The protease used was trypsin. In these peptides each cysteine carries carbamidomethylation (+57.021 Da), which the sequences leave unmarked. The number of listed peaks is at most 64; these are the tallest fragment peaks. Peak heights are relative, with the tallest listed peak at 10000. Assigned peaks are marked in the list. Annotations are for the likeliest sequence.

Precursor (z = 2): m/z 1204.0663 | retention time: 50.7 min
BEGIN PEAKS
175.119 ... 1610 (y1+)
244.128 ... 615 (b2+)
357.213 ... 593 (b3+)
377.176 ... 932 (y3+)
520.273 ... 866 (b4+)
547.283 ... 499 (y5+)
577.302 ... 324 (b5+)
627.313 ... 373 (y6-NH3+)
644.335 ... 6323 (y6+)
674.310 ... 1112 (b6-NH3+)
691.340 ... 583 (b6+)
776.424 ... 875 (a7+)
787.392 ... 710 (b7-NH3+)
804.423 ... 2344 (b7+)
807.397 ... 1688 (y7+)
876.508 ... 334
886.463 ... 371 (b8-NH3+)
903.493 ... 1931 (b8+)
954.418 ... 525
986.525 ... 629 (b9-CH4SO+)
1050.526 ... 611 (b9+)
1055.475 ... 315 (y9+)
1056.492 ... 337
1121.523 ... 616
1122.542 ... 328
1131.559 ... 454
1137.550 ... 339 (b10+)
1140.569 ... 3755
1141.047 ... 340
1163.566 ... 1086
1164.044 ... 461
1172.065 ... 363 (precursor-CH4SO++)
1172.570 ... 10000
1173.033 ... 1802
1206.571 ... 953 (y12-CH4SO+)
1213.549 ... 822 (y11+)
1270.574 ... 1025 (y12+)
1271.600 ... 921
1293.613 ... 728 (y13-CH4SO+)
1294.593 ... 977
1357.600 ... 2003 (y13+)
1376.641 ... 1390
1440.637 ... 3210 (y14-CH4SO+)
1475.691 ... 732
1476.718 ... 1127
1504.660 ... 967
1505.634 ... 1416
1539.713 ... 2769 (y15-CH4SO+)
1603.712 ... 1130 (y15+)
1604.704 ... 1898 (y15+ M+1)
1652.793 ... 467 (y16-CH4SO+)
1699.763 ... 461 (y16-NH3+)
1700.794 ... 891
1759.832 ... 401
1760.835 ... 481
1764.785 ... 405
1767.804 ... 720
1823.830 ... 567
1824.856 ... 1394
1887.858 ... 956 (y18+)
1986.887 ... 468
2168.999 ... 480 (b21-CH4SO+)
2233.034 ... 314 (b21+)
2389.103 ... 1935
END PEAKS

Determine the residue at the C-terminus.
Arginine [R].

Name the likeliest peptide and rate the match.
KDLYGNIVM[Oxidation]SGGTTM[Oxidation]YPGLSDR 99%

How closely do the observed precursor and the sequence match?
The expected m/z is 1204.0671, making the error -0.6 ppm.